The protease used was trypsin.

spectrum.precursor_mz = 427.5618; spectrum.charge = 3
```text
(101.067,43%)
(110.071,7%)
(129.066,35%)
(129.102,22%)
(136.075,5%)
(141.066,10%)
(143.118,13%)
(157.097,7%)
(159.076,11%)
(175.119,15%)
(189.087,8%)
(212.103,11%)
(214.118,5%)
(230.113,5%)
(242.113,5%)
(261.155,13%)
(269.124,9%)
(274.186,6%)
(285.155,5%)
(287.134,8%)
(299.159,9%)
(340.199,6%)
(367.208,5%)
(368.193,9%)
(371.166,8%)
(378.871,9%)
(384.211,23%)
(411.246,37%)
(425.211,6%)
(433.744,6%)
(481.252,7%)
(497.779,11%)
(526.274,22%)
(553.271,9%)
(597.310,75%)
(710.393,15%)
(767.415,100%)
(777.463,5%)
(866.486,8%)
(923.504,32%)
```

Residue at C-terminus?
R, arginine.

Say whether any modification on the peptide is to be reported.
No, there is none to report.

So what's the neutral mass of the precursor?
Taking the proton mass 1.00728 off the m/z and then multiplying by 3 gives 1279.664 Da.

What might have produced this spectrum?
GAGTAGVGIADHVR
Posterior probability: 0.99

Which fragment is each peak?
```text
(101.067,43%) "?"
(110.071,7%) "H immonium"
(129.066,35%) "b2"
(129.102,22%) "int GV-CO"
(136.075,5%) "?"
(141.066,10%) "int GT-H2O"
(143.118,13%) "?"
(157.097,7%) "int GV"
(159.076,11%) "int GT"
(175.119,15%) "y1"
(189.087,8%) "?"
(212.103,11%) "int AGT-H2O"
(214.118,5%) "int GVG"
(230.113,5%) "int AGT"
(242.113,5%) "?"
(261.155,13%) "?"
(269.124,9%) "b4-H2O"
(274.186,6%) "y2"
(285.155,5%) "int AGVG"
(287.134,8%) "b4"
(299.159,9%) "y5++"
(340.199,6%) "?"
(367.208,5%) "?"
(368.193,9%) "?"
(371.166,8%) "?"
(378.871,9%) "?"
(384.211,23%) "y7++"
(411.246,37%) "y3"
(425.211,6%) "?"
(433.744,6%) "y8++"
(481.252,7%) "?"
(497.779,11%) "y10++"
(526.274,22%) "y4"
(553.271,9%) "b8-H2O"
(597.310,75%) "y5"
(710.393,15%) "y6"
(767.415,100%) "y7"
(777.463,5%) "?"
(866.486,8%) "y8"
(923.504,32%) "y9"
```

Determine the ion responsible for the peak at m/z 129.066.
m/z: 129.066 | Ion: b2 | Description: the first 2 residues (GA), charge 1+

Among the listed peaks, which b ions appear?
b2 and b4.

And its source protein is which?
Malic enzyme (SMACR_00563, A0A8S9A138), residues 321 to 334.